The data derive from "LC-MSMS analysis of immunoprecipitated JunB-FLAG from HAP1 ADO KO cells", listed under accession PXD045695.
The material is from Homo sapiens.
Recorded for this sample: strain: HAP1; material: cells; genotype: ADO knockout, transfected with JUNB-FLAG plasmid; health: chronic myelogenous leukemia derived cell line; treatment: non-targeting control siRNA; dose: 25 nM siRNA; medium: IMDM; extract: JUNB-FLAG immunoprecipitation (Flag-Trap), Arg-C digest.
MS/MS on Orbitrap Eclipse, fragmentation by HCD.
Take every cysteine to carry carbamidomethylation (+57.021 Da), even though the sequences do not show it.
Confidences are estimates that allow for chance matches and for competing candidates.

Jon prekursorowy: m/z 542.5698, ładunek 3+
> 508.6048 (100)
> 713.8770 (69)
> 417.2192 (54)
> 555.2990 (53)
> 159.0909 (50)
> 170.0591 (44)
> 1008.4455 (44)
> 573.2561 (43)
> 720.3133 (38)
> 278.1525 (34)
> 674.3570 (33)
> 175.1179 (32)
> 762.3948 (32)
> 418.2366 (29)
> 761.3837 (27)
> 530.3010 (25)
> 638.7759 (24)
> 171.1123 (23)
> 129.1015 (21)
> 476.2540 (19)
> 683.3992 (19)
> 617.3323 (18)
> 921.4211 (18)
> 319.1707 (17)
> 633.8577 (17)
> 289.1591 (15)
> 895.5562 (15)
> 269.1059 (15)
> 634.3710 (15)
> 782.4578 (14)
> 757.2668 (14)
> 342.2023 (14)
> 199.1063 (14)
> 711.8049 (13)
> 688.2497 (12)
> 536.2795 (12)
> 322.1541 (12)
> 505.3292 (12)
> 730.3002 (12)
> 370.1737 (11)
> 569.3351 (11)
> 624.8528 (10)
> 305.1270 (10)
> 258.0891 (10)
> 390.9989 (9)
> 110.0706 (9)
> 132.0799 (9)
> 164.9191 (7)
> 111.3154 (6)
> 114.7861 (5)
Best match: WYMHSCSGSLQNR
Certainty: 99%
Competing matches: -
Mods: only the fixed ones
Chemical formula: C68H100N22O21S2
Precursor error: +0.1 ppm
Bond coverage: 12 of 12
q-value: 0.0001
Protein: Breast cancer type 1 susceptibility protein (BRCA1, P38398)
Position in protein: 1508-1520
Protein's organism: Homo sapiens
Fragment ions:
immonium H	110.0706
immonium W	159.0909
y1	175.1179
y2	289.1591
a2	322.1541
y3	417.2192
y4	530.3010
y10^2	573.2561
y5	617.3323
y11^2	638.7759
y6	674.3570
y12^2	720.3133
y7	761.3837
y8	921.4211
y9	1008.4455